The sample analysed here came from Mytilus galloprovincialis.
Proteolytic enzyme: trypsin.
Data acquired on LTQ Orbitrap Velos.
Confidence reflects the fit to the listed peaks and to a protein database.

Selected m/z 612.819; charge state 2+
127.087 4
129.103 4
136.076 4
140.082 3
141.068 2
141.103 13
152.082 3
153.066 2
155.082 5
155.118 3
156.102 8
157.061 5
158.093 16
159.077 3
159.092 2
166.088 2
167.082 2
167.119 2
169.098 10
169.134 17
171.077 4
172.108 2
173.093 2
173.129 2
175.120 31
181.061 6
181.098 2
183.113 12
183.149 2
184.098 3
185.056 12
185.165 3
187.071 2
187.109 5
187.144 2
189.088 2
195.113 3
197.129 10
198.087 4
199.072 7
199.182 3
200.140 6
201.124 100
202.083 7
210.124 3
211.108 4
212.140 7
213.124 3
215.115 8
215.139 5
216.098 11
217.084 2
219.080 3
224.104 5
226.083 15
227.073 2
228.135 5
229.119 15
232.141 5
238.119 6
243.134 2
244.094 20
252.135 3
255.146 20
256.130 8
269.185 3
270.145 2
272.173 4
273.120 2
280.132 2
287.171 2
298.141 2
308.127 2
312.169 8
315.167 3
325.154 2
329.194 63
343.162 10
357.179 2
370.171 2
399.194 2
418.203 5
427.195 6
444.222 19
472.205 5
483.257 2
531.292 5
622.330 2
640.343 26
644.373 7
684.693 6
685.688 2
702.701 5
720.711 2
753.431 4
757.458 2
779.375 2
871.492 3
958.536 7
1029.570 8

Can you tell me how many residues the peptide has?
It contains 11 residues.

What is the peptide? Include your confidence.
DLNEIPVN(deam)GPR - 0.99

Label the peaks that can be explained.
a2: 201.124
y3: 329.194
y1: 175.120
y6: 640.343
y2-NH3: 255.146
internal NE: 244.094
y4: 444.222
internal PV-CO: 169.134
y1-NH3: 158.093
internal NE-H2O: 226.083
b2: 229.119
internal NE-CO: 216.098
internal PV: 197.129
b3: 343.162
y3-NH3: 312.169
internal LN-CO: 200.140
y4-NH3: 427.195
b4: 472.205
internal LN: 228.135
internal GP: 155.082
internal EI-CO: 215.139
b2-H2O: 211.108
y7: 753.431
y2: 272.173
internal GP-CO: 127.087
a3: 315.167
b3-H2O: 325.154
internal LNE: 357.179
internal EI: 243.134